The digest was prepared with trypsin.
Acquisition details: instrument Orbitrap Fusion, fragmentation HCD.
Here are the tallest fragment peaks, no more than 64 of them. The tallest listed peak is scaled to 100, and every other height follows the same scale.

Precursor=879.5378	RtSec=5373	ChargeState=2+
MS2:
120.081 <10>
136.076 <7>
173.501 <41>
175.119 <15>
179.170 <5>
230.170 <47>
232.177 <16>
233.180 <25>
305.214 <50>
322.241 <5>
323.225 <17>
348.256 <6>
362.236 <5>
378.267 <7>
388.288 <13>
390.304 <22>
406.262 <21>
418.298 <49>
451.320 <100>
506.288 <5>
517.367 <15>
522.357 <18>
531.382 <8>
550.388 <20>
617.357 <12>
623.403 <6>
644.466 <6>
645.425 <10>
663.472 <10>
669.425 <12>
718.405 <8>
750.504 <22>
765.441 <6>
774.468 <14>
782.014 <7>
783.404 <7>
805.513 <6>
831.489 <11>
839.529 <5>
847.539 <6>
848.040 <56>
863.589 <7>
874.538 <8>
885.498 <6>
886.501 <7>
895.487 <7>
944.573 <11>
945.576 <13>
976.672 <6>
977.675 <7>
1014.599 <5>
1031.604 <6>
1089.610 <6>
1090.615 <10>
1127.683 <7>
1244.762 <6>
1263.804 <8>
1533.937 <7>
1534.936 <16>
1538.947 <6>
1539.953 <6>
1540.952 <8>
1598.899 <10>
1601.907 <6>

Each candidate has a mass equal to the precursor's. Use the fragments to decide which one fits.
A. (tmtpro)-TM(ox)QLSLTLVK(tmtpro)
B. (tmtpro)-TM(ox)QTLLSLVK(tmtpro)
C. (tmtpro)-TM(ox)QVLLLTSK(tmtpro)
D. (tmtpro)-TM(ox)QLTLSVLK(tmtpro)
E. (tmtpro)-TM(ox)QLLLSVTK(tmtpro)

Choice B, (tmtpro)-TM(ox)QTLLSLVK(tmtpro). Matched b and y ions per candidate: 4 for A, 8 for B, 2 for C, 6 for D and 2 for E.

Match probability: 99%
Fragment annotation: 451.320 = y1 | 550.388 = y2 | 663.472 = y3 | 750.504 = y4 | 863.589 = y5 | 976.672 = y6 | 406.262 = b1 | 895.487 = b5 | 617.357 = b3-CH4SO | 718.405 = b4-CH4SO | 831.489 = b5-CH4SO | 944.573 = b6-CH4SO | 1031.604 = b7-CH4SO | 378.267 = a1 | 847.539 = parent-CH4SO^2 | 305.214 = cleaved tag | 945.576 = b6-CH4SO M+1 | 977.675 = y6 M+1